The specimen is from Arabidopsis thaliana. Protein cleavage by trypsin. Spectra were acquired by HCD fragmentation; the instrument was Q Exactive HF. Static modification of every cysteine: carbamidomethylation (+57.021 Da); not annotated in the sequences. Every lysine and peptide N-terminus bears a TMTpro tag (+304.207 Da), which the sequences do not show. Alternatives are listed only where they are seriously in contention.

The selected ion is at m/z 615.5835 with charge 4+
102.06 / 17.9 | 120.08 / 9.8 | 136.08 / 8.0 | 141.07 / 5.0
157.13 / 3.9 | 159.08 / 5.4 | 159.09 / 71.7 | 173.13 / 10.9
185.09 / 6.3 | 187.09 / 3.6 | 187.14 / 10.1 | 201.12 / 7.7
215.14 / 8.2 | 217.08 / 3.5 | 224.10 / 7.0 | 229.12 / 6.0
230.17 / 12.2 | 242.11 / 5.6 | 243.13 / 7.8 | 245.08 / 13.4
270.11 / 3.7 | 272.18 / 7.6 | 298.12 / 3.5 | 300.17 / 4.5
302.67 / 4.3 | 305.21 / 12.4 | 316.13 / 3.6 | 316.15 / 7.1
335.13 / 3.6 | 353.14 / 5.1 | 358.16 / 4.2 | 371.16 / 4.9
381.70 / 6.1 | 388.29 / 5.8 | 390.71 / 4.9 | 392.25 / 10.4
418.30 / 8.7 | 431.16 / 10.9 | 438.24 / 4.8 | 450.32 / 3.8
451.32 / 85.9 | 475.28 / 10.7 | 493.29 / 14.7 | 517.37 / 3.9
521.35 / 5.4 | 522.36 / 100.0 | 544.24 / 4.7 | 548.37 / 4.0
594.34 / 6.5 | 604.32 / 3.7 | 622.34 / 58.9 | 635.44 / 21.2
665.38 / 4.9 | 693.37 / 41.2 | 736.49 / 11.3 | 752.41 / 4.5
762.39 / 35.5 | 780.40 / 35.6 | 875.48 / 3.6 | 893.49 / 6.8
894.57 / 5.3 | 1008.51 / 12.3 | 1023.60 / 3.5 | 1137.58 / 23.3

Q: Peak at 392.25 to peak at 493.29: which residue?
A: The difference is 101.04, which corresponds to threonine (T), residue mass 101.05.

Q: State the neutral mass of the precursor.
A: Taking the proton mass 1.00728 off the m/z and then multiplying by 4 gives 2458.305 Da.

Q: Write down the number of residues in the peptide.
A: Length: 17 residues.

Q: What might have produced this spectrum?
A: STEASLDEWLEGTTLAK
Probability correct: 0.99

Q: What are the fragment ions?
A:
102.06 E immonium
141.07 int AS-H2O
159.08 int AS
159.09 W immonium
173.13 int SL-CO
187.14 int TL-CO
201.12 int SL
215.14 int TL
217.08 int DE-CO
229.12 int LD
243.13 int LE
245.08 int DE
272.18 int WL-CO
298.12 int EW-H2O
300.17 int WL
305.21 whole tag
316.13 int EW
316.15 int SLD
358.16 int LDE
392.25 b1
431.16 int DEW
451.32 y1
475.28 b2-H2O
493.29 b2
522.36 y2
544.24 int LDEW
594.34 a3
604.32 b3-H2O
622.34 b3
635.44 y3
665.38 a4
693.37 b4
736.49 y4
752.41 a5
762.39 b5-H2O
780.40 b5
875.48 b6-H2O
893.49 b6
1008.51 b7
1023.60 y7

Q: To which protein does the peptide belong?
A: Translocon-associated protein subunit alpha (At2g21160, P45434), residues 231 to 247.